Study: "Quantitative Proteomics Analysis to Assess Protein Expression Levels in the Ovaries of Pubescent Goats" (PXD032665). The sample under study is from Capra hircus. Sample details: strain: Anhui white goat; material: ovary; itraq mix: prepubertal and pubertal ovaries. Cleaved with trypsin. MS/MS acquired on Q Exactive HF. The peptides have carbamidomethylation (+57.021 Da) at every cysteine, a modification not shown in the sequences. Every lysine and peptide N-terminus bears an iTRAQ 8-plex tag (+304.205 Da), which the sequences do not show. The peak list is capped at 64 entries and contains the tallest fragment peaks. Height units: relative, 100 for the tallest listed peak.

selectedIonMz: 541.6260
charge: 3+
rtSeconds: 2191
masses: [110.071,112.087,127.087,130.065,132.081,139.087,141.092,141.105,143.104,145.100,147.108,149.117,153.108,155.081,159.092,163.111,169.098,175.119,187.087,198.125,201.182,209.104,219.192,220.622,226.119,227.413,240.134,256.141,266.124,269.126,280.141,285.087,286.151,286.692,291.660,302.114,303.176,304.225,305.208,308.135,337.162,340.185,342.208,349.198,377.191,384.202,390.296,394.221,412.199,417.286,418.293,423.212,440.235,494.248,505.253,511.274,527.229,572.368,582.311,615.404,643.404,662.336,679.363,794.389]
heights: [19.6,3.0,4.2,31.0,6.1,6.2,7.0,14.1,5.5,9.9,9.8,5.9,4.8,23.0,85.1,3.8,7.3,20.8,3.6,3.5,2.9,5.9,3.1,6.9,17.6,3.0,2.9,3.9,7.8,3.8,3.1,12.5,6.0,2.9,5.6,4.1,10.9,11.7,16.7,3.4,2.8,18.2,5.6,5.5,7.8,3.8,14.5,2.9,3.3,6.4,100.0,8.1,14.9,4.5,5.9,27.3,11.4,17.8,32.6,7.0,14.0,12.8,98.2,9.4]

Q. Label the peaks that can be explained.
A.
mz,ion
175.12,y1
303.18,y2
440.24,y3
220.62,y3^2+
511.27,y4
256.14,y4^2+
582.31,y5
291.66,y5^2+
679.36,y6
340.19,y6^2+
794.39,y7
418.29,b1
572.37,b3
643.40,b4
286.15,y2-NH3
423.21,y3-NH3
494.25,y4-NH3
662.34,y6-NH3
390.30,a1
127.09,internal PG-CO
155.08,internal PG
169.10,internal PA
209.10,internal AH
226.12,internal PGA
240.13,internal PAA
266.12,internal HQ
280.14,internal AAH
302.11,internal WD
337.16,internal AHQ
377.19,internal PAAH
412.20,internal PGAW
505.25,internal PAAHQ
110.07,imm. H
112.09,imm. R-NH3
159.09,imm. W

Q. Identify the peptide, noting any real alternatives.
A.
#1 LPGAWDPAAHQR, 0.99

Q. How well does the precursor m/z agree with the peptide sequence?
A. -4.3 ppm, based on a calculated m/z of 541.6283.

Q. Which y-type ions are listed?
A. y1, y2, y3, y4, y5, y6 and y7.